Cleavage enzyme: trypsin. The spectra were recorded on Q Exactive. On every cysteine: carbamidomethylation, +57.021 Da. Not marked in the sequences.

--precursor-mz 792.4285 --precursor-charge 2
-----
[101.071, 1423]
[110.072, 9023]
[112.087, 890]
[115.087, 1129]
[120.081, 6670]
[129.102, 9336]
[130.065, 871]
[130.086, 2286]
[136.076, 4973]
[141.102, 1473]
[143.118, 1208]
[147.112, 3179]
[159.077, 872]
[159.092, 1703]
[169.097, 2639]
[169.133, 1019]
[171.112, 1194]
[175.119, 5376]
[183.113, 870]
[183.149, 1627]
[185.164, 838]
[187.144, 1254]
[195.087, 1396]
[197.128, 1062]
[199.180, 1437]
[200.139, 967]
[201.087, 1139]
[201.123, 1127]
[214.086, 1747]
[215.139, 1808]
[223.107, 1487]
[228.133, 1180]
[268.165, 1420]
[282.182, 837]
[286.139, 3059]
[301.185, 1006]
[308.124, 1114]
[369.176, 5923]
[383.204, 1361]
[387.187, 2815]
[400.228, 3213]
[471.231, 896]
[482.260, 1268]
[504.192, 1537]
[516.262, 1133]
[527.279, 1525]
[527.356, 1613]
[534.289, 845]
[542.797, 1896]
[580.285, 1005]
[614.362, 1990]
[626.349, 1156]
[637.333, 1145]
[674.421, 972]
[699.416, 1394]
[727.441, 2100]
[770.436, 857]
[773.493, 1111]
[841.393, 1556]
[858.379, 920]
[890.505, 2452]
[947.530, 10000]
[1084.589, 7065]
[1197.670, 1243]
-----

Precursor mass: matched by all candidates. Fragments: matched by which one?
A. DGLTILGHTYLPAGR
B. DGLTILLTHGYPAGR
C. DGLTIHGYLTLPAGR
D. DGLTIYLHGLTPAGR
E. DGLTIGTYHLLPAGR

Candidate C. The number of matched b and y ions is 7 for A, 7 for B, 12 for C, 8 for D and 7 for E.

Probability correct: 99%
Labelled peaks:
- 175.12: y1
- 400.23: y4
- 614.36: y6
- 727.44: y7
- 890.51: y8
- 947.53: y9
- 1084.59: y10
- 542.80: y10^2
- 1197.67: y11
- 286.14: b3
- 387.19: b4
- 637.33: b6
- 383.20: y4-NH3
- 534.29: y10-NH3^2
- 369.18: b4-H2O
- 482.26: b5-H2O
- 141.10: int(PA-CO)
- 143.12: int(GL-CO)
- 169.10: int(PA)
- 171.11: int(GL)
- 187.14: int(LT-CO)
- 195.09: int(HG)
- 197.13: int(LT-H2O)
- 215.14: int(LT)
- 282.18: int(LPA)
- 471.23: int(IHGY)
- 110.07: imm. H
- 112.09: imm. R-NH3
- 136.08: imm. Y